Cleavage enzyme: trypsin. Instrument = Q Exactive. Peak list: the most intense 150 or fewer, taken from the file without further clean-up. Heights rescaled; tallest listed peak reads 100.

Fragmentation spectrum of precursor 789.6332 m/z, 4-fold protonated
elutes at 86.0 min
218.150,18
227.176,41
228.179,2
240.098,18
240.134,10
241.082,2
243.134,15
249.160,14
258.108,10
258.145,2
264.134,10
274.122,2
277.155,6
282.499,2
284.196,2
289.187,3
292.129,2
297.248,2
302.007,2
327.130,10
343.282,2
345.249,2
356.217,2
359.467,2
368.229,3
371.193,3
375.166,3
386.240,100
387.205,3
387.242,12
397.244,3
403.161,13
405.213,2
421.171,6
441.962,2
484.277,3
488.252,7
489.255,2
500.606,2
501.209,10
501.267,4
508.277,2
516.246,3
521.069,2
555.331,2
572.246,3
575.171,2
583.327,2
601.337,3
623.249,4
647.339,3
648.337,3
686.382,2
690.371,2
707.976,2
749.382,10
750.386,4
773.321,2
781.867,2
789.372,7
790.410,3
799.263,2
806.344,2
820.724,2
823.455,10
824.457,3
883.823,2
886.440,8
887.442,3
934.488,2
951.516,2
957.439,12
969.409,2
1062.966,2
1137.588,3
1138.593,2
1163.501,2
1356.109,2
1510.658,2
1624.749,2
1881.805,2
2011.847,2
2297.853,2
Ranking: {"LLEQYLEANNDIRNDYSFAHTFDPAAK": 0.90}
Modifications: none
Molecular formula: C141H207N37O46
Precursor mass error: +1.3 ppm
Precursor neutral mass: 3154.504 Da
Annotated peaks: 218.150 = y(2), 227.176 = b(2), 228.179 = b(2) 13C, 240.098 = internal-EQ-H2O, 240.134 = internal-PAA, 243.134 = internal-LE, 249.160 = internal-YL-CO, 258.108 = internal-EQ, 264.134 = internal-QY-CO, 277.155 = internal-YL, 289.187 = y(3), 292.129 = internal-QY, 356.217 = b(3), 368.229 = y(4)-H2O, 371.193 = internal-LEQ, 386.240 = y(4), 387.242 = y(4) 13C, 403.161 = internal-EQY-H2O, 405.213 = internal-QYL, 421.171 = internal-EQY, 484.277 = b(4), 501.209 = internal-HTFD, 501.267 = y(5), 647.339 = b(5), 648.337 = y(6), 749.382 = y(7), 750.386 = y(7) 13C, 886.440 = y(8), 887.442 = y(8) 13C